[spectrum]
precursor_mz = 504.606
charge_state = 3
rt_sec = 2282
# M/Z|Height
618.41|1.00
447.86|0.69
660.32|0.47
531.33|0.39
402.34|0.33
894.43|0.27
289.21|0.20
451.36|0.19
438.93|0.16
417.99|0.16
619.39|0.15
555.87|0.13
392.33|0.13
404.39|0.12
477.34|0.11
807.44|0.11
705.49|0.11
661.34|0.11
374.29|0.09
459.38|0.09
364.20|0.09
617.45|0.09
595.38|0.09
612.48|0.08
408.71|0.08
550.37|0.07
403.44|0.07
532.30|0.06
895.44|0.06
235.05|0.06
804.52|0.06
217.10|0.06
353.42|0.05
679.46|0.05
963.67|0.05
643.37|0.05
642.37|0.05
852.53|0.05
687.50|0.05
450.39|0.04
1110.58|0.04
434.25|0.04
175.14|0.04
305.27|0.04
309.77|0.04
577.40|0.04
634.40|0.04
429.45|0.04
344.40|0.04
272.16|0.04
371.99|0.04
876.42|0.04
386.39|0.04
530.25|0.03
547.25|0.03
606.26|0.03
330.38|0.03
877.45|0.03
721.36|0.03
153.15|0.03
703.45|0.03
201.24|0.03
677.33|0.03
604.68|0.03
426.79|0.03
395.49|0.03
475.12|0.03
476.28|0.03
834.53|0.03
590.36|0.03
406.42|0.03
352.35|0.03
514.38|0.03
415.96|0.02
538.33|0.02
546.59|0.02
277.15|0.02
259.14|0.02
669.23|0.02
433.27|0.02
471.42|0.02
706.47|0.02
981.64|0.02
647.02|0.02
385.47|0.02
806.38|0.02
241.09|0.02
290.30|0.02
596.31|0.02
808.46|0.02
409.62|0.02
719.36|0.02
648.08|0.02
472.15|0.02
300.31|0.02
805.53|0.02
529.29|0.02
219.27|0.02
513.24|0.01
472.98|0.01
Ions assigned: 175.14 y1 +R; 289.21 y2 +N; 402.34 y3 +I; 531.33 y4 +E; 660.32 y5 +E; 807.44 y6 +M(+15.99); 404.39 y6++; 894.43 y7 +S; 447.86 y7++; 392.33 b1 +(+304.21)-S; 618.41 b3 +LI; 705.49 b4 +S; 852.53 b5 +M(+15.99); 426.79 b5++; 981.64 b6 +E; 1110.58 b7 +E; 555.87 b7++; 272.16 y2-NH3; 438.93 y7-H2O++; 687.50 b4-H2O; 834.53 b5-H2O; 417.99 b5-H2O++; 364.20 a1; 477.34 a2; 403.44 y3 13C; 532.30 y4 13C; 619.39 b3 13C; 661.34 y5 13C; 706.47 b4 13C; 808.46 y6 13C; 895.44 y7 13C
Likeliest peptide: (+304.21)-SLISM(+15.99)EEINR
Assignment confidence: confident, 99%
Modified residues: an iTRAQ 8-plex tag on the N-terminus and oxidation on M5 | Elemental formula: C56[13C]7H110N17[15N]O22S | Theoretical neutral mass: 1510.7968 Da | Explained intensity: 67% | Cleavages seen: 8 of 9 | Protein match: Translin-associated protein X (Tsnax, Q9JHB5) | Protein positions: 141-150 | Measured neutral mass: 1510.796 Da | Order not fixed by the main ion series: none

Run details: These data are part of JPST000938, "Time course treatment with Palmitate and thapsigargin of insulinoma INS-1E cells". The sample derives from Rattus rattus. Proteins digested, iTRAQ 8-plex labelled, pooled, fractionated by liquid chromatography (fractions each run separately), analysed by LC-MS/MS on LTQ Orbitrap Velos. The sample: material: INS-1E insulinoma cells; strain: INS-1E. Protein cleavage by trypsin. Mass spectrometer: LTQ Orbitrap Velos. Fragmentation method: CID. Fragment masses are of low resolution, good to about 0.5 m/z.